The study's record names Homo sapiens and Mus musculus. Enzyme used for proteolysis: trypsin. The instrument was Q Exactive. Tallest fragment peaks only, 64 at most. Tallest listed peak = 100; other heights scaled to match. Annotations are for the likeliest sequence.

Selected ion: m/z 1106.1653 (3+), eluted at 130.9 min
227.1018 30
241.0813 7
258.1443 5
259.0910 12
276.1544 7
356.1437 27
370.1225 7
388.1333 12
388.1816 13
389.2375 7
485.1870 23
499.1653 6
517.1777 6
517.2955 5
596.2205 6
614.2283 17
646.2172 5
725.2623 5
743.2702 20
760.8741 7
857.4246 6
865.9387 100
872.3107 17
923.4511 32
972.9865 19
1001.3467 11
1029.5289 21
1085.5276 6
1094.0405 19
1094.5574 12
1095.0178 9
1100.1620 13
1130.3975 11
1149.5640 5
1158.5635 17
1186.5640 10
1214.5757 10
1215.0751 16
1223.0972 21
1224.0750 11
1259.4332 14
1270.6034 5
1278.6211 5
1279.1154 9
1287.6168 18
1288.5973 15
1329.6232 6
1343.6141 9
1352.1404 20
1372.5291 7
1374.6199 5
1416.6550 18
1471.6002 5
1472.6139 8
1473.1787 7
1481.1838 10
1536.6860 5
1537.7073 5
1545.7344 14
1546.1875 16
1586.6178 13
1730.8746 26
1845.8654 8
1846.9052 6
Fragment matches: 276.1544 = y2; 389.2375 = y3; 517.2955 = y4; 760.8741 = y12++; 1730.8746 = y14; 865.9387 = y14++; 923.4511 = y15++; 972.9865 = y16++; 1029.5289 = y17++; 1094.0405 = y18++; 1158.5635 = y19++; 1223.0972 = y20++; 1287.6168 = y21++; 1352.1404 = y22++; 1416.6550 = y23++; 1481.1838 = y24++; 227.1018 = b2; 356.1437 = b3; 485.1870 = b4; 614.2283 = b5; 743.2702 = b6; 872.3107 = b7; 1001.3467 = b8; 1130.3975 = b9; 1259.4332 = b10; 1372.5291 = b11; 1471.6002 = b12; 1586.6178 = b13; 258.1443 = y2-H2O; 857.4246 = y14-NH3++; 1085.5276 = y18-NH3++; 1149.5640 = y19-H2O++; 1214.5757 = y20-NH3++; 1278.6211 = y21-H2O++; 1343.6141 = y22-NH3++; 1536.6860 = y25-H2O++; 596.2205 = b5-H2O; 725.2623 = b6-H2O; 1100.1620 = p-H2O+++; 241.0813 = int. EE-H2O; 259.0910 = int. EE; 370.1225 = int. EEE-H2O; 388.1333 = int. EEE; 517.1777 = int. EEEE; 1215.0751 = y20-NH3++ M+1; 1279.1154 = y21-H2O++ M+1; 1472.6139 = b12 M+1
ID: PEEEEEEEEELVDPLTTVREQC(+57.02)EQLEK [99%]
Modifications: carbamidomethylation on C22 | Calculated mass: 3315.4824 Da | Bond coverage: 16 of 26 | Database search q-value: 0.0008 | Peptide ends: one end was not made by the enzyme | Order not shown by the fragments: P1-E2, P14-L15, T16-E23, E26-K27